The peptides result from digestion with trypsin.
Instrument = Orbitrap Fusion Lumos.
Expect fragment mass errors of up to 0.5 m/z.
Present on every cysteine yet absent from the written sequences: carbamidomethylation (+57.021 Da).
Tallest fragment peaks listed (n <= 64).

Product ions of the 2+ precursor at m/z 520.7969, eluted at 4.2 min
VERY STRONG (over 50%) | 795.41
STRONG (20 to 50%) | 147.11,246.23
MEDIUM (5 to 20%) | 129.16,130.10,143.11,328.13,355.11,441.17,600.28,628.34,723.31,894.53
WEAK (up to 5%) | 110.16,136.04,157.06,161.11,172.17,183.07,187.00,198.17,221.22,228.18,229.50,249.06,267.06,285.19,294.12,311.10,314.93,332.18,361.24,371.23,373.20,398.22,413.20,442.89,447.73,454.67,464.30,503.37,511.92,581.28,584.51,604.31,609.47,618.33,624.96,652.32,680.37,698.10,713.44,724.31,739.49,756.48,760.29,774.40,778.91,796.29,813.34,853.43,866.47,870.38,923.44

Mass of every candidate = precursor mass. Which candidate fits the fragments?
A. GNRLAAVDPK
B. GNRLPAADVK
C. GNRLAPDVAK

GNRLPAADVK, choice B. Matched b and y ions by option: 9 for A, 15 for B and 11 for C.

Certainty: high
Explained peaks: b(8) (795.41), y(2) (246.23), y(1) (147.11), y(1)-H2O (129.16), b(9) (894.53), b(4) (441.17), y(6) (600.28), b(3) (328.13), p-H2O²⁺ (511.92), y(2)-H2O (228.18), b(6) (609.47), b(7) (680.37), a(9) (866.47), a(4) (413.20), b(8) 13C (796.29), y(3) (361.24), y(7) (713.44)